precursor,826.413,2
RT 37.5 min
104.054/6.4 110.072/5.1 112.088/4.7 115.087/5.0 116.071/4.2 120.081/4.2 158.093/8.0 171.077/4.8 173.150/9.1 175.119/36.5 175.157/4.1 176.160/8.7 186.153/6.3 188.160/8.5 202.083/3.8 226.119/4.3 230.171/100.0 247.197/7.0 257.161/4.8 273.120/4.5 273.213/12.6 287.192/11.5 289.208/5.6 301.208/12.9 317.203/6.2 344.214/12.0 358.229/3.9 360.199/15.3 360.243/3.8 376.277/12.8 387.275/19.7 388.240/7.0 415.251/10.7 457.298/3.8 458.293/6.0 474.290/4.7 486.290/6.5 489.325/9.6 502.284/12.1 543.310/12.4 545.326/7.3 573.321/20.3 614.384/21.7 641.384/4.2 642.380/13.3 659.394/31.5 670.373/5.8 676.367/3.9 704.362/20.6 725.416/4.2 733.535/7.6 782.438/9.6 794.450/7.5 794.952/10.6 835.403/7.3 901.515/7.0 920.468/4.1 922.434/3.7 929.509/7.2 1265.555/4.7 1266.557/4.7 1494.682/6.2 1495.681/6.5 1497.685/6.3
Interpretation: (tmt)-ASNAMMSNNDLVR (confidence 0.99)
Calculated monoisotopic mass: 1650.8021 Da; Matched intensity: 47%; Cleavages seen: 9 of 12
Interpreted peaks: y_1 175.119, y_3 387.275, b_1 301.208, b_2 388.240, b_3 502.284, b_4 573.321, b_5 704.362, b_6 835.403, b_7 922.434, b_10 1265.555, y_1-NH3 158.093, y_2-NH3 257.161, a_1 273.213, a_2 360.243, a_3 474.290, a_4 545.326, a_5 676.367, SNA internal 273.120, immonium M 104.054, immonium R-NH3 112.088, whole tag 230.171, b_10 M+1 1266.557

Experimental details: Sample: Mus musculus. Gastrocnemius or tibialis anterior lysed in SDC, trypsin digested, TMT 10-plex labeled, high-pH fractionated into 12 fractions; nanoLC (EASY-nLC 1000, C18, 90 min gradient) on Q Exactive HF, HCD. Sample details: material: skeletal muscle. Peptides were generated by digestion with trypsin. The instrument used was Q Exactive HF.